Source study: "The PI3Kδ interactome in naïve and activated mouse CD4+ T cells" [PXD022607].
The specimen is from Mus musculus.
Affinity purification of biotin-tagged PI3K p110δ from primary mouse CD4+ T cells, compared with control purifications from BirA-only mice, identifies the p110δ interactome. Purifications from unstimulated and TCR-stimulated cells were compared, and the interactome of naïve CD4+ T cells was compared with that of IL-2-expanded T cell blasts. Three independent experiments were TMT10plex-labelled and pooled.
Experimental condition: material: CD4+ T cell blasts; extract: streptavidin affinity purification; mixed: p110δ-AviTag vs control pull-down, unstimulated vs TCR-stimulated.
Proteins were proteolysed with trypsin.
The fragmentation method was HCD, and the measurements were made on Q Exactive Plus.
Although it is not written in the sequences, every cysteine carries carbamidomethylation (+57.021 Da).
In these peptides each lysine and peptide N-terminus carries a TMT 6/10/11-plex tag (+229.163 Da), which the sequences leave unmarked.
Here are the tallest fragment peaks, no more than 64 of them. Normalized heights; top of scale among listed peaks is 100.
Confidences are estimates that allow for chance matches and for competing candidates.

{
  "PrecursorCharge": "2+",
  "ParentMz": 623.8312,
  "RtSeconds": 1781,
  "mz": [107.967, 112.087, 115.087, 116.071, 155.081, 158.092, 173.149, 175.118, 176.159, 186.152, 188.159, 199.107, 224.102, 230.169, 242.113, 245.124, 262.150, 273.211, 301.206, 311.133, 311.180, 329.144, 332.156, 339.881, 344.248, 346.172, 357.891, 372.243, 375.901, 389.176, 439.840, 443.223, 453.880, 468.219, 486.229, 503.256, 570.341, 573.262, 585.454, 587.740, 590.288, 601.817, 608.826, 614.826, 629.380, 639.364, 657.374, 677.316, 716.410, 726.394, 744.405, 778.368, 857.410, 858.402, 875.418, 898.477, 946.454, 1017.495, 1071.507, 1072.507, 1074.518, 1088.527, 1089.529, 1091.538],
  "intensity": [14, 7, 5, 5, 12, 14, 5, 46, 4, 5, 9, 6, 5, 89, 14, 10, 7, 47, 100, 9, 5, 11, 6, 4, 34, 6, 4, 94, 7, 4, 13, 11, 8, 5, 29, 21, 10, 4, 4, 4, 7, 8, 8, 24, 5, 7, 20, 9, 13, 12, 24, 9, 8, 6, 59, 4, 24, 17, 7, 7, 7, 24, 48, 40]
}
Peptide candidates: {"AAPTSSPGSSR": "near certain, 99%"}
Theoretical neutral mass: 1245.6516 Da; Error: -3.0 ppm; Bonds covered: 9 of 10; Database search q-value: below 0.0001; Species: Mus musculus
Explained peaks:
immonium R-NH3	112.087
PG internal	155.081
y1-NH3	158.092
y1	175.118
PT internal	199.107
SPG-H2O internal	224.102
intact tag	230.169
SPG internal	242.113
y2-NH3	245.124
y2	262.150
a1	273.211
b1	301.206
SSPG internal	329.144
y3-NH3	332.156
a2	344.248
b2	372.243
y4-NH3	389.176
y5-NH3	486.229
y5	503.256
b4	570.341
y6-NH3	573.262
y6	590.288
prec-H2O^2	614.826
a5	629.380
b5-H2O	639.364
b5	657.374
y7	677.316
a6	716.410
b6-H2O	726.394
b6	744.405
y8	778.368
y9-H2O	857.410
y9	875.418
b8	898.477
y10	946.454